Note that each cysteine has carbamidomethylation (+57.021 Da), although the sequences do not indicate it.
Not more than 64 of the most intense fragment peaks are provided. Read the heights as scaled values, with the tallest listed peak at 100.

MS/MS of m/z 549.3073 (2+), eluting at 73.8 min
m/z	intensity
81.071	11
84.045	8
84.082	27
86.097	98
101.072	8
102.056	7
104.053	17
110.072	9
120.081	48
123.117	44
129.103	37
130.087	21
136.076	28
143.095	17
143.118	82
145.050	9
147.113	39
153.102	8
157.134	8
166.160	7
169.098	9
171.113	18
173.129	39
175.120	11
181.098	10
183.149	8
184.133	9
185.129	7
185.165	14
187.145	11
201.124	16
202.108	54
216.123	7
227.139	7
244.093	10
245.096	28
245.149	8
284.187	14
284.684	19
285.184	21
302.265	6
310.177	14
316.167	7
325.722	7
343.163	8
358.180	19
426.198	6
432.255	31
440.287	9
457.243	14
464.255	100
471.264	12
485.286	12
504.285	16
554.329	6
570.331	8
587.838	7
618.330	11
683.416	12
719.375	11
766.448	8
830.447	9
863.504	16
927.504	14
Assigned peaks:
y1: 147.11
y2: 310.18
y3: 457.24
y4: 570.33
y5: 683.42
y6: 830.45
y7: 927.50
y7(2+): 464.26
b2: 171.11
y1-H2O: 129.10
y1-NH3: 130.09
y6-CH4SO: 766.45
y7-CH4SO: 863.50
y7-CH4SO(2+): 432.26
b2-H2O: 153.10
a2: 143.12
int PM[+15.9949]: 245.10
int LPM[+15.9949]: 358.18
int LPM[+15.9949]L: 471.26
int PM[+15.9949]LIF: 618.33
imm(K-NH3): 84.08
imm(L/I): 86.10
imm(M): 104.05
imm(F): 120.08
imm(Y): 136.08
ID: GLPM[+15.9949]LIFYK, very strong
PTMs: oxidation on M4; Monoisotopic mass: 1096.5991 Da; Error: +0.9 ppm; Cleavages seen: 7 of 8; Source protein: Thioredoxin (Esi_0073_0068, D7G6A7); Species: Ectocarpus siliculosus; Neutral mass: 1096.600 Da

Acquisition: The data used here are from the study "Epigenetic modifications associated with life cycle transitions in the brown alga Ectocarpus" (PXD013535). Species: Ectocarpus siliculosus. Conditions of this sample: strain: Ec32; material: histones from isolated nuclei; extract: acid-extracted histones, SDS-PAGE gel band, protease digest. The protease used was trypsin. Acquisition details: instrument Q Exactive HF-X, fragmentation HCD.